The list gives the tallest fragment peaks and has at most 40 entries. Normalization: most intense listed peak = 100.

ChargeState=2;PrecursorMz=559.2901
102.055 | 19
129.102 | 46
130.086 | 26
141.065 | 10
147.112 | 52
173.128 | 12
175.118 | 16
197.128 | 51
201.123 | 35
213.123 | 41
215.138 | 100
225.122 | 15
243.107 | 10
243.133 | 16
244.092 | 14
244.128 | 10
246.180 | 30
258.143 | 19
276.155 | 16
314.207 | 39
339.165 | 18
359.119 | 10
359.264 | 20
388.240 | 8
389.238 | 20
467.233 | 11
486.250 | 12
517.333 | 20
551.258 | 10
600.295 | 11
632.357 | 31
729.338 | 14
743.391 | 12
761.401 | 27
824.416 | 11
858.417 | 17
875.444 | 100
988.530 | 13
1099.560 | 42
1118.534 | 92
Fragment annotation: y1 +K (147.112) | y2 +E (276.155) | y3 +L (389.238) | y4 +K (517.333) | y5 +D (632.357) | y6 +E (761.401) | y7 +N (875.444) | y8 +L (988.530) | b2 +EL (243.133) | b6 (729.338) | y1-H2O (129.102) | y1-NH3 (130.086) | y2-H2O (258.143) | y6-H2O (743.391) | y7-NH3 (858.417) | y8-NH3²⁺ (486.250) | b2-H2O (225.122) | b3-H2O (339.165) | b7-H2O (824.416) | a1 (102.055) | a2 (215.138) | internal NE (244.092) | internal DK (244.128) | internal NED (359.119)
Possible sequences:
1. ELNEDKLEK | 99%
Theoretical neutral mass: 1116.5663 Da
Mass error: -0.6 ppm
Explained intensity: 59%
Cleavages seen: 8 of 8
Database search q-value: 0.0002
Protein match: Nucleolar protein 56 (NOP56, O00567)
Location: 222-230
Protein's organism: Homo sapiens
Measured neutral mass: 1116.566 Da
Order not shown by the fragments: none

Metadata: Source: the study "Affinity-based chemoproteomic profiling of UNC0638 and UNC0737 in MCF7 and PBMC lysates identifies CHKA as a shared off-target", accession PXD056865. Source organism: Homo sapiens. Sample details: strain: peripheral blood mononuclear cells; material: whole cell lysate; extract: affinity pull-down on immobilised UNC0965 (biotinylated UNC0638). Digested with trypsin. Spectrometer: Q Exactive. Fragment peaks have been charge-reduced to 1+ wherever their charge could be determined.